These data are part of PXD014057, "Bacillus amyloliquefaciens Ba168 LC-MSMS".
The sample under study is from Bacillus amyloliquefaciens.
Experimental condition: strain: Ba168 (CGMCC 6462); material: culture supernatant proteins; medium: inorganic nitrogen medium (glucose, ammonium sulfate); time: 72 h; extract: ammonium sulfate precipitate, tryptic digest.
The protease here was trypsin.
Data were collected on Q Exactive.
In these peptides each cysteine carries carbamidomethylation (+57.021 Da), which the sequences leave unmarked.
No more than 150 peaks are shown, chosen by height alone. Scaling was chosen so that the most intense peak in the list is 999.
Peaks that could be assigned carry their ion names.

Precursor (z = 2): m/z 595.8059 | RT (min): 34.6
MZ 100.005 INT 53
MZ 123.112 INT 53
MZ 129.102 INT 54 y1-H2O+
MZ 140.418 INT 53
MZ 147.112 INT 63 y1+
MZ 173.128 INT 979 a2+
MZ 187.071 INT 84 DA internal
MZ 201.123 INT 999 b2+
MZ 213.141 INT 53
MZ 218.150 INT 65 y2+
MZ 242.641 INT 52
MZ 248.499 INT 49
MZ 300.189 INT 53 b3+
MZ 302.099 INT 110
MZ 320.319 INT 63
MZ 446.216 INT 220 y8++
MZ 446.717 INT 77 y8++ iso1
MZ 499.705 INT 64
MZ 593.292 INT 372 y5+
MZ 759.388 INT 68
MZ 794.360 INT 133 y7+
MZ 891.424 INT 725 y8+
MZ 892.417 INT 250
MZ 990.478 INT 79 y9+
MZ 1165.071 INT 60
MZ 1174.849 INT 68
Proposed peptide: TVVPSNPYDAK, 99%
Modified residues: none; Chemical formula: C53H83N13O18; Calculated monoisotopic mass: 1189.5979 Da; Error: -0.6 ppm; Matched intensity: 80%; Cleavages seen: 6 of 10